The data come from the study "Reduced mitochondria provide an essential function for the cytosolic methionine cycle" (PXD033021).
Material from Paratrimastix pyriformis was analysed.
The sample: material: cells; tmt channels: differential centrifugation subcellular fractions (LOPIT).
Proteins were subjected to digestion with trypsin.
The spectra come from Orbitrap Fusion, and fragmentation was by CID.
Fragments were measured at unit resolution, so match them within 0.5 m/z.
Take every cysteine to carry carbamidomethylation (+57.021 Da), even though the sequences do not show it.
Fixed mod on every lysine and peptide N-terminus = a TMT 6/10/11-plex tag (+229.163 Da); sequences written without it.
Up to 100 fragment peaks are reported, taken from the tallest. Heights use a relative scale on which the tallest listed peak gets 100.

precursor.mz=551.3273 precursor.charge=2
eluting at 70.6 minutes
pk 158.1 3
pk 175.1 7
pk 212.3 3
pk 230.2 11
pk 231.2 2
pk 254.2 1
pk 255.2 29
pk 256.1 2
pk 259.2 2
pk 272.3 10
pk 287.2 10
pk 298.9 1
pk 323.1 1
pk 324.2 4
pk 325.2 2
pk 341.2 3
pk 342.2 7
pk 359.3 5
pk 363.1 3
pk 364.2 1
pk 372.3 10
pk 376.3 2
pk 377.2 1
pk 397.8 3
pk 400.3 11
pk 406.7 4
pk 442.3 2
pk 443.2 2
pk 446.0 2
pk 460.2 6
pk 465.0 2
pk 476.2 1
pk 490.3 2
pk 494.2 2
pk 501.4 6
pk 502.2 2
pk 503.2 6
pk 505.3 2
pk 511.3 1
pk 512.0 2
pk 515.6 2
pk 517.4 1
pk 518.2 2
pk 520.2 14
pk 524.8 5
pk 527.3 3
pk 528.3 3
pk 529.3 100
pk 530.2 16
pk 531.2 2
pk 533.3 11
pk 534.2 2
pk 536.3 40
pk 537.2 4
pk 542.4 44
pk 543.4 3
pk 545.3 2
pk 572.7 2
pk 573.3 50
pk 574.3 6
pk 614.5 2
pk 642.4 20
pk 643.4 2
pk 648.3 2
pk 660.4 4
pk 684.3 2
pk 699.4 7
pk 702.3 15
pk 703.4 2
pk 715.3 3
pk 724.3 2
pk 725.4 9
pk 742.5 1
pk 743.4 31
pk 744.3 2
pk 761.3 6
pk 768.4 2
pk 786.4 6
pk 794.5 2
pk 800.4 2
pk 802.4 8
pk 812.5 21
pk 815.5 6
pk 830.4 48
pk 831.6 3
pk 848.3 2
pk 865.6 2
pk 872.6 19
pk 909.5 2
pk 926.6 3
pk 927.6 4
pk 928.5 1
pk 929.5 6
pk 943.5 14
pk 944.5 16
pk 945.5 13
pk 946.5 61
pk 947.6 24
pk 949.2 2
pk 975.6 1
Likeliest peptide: GIELTSPR, probability 99%
Calculated mass: 1100.6393 Da; Error: +0.7 ppm; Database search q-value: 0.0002; Protein match: HECT E3 ubiquitin ligase (PAPYR_11101, A0ABQ8U8Q8); Taxon: Paratrimastix pyriformis; Precursor neutral mass: 1100.640 Da
Assigned peaks:
529.3,b3
573.3,y5
830.4,b6
542.4,parent-H2O++
743.4,b5
255.2,y2-NH3
812.5,b6-H2O
642.4,b4
530.2,b3 M+1
702.3,y6
400.3,b2
272.3,y2
287.2,b1
372.3,a2
725.4,b5-H2O
802.4,a6
175.1,y1
342.2,y3-NH3
574.3,y5 M+1
815.5,y7
460.2,y4
927.6,b7
831.6,b6 M+1
158.1,y1-NH3
341.2,y3-H2O
442.3,y4-H2O
909.5,b7-H2O
703.4,y6 M+1
744.3,b5 M+1
643.4,b4 M+1
928.5,b7 M+1